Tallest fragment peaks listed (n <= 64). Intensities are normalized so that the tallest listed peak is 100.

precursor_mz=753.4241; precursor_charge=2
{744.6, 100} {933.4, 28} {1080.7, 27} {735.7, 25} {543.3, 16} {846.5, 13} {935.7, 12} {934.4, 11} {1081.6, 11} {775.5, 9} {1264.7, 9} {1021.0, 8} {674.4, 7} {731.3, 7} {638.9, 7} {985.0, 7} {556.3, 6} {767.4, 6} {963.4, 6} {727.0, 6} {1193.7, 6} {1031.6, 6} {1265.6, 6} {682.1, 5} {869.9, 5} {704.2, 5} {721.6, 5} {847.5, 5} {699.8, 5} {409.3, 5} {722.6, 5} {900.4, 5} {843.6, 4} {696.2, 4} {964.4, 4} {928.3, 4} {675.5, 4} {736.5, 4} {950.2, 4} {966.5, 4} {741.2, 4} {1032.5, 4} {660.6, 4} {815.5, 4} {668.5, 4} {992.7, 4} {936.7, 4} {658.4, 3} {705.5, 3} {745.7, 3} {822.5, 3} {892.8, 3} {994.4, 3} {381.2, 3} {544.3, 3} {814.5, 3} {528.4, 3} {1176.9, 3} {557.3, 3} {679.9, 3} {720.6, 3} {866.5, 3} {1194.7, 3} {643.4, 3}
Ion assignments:
y5	543.3
y6 +M	674.4
y7 +T	775.5
y8 +A	846.5
y9 +S	933.4
y10 +F	1080.7
y11 +L	1193.7
y12 +A	1264.7
b7	731.3
b9 +TM	963.4
b4-NH3	409.3
b5-NH3	556.3
b6-NH3	643.4
b8-H2O	814.5
b8-NH3	815.5
p-H2O^2	744.6
y5 13C	544.3
b5-NH3 13C	557.3
y6 13C	675.5
y8 13C	847.5
y9 13C	934.4
b9 13C	964.4
y10 13C	1081.6
y11 13C	1194.7
y12 13C	1265.6
Putative peptide: QIALFSATMPSVIK - firm, 99%
Molecular formula: C69H116N16O19S; Calculated monoisotopic mass: 1504.8323 Da; Mass error: +0.9 ppm; Bond coverage: 8 of 13; Measured neutral mass: 1504.834 Da; Residues the ladder does not order: Q1-I2, P10-K14

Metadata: The study's record names Bathymodiolus thermophilus and Bathymodiolus azoricus. Sample details: material: gill tissue. Proteolysis: trypsin. Expect fragment mass errors of up to 0.5 m/z.